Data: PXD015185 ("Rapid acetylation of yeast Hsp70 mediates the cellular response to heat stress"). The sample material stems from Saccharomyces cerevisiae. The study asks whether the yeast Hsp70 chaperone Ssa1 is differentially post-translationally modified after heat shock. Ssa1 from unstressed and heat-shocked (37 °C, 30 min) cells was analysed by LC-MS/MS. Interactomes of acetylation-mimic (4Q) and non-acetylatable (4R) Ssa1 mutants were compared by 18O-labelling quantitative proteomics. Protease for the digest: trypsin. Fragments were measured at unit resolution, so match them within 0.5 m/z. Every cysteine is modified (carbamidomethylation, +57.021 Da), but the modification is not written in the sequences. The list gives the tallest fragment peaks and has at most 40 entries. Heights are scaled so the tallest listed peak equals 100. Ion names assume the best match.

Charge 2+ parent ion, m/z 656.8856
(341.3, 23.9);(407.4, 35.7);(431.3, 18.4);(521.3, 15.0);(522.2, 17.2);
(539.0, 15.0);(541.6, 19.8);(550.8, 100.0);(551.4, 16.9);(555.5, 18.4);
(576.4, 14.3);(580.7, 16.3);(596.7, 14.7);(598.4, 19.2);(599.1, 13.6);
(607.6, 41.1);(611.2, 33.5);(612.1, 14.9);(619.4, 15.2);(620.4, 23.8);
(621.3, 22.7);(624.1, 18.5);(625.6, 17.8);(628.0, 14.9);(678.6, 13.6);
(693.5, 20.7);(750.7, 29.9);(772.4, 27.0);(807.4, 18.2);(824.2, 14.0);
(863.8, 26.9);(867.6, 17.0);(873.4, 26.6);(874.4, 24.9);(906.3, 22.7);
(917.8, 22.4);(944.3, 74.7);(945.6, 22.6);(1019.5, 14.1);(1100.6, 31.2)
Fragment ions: 407.4 = y3; 522.2 = y4; 772.4 = y6; 873.4 = y7; 944.3 = y8; 1100.6 = y10; 550.8 = y10^2; 607.6 = y11^2; 906.3 = b9; 1019.5 = b10; 341.3 = a4
First choice: VLGVATHLDLFK
Match confidence: 99%
Modifications: none
Molecular formula: C62H101N15O16
Calculated mass: 1311.7551 Da
Cleavages seen: 8 of 11
Organism: Saccharomyces cerevisiae
Order taken from the database: G3-V4, H7-L8, F11-K12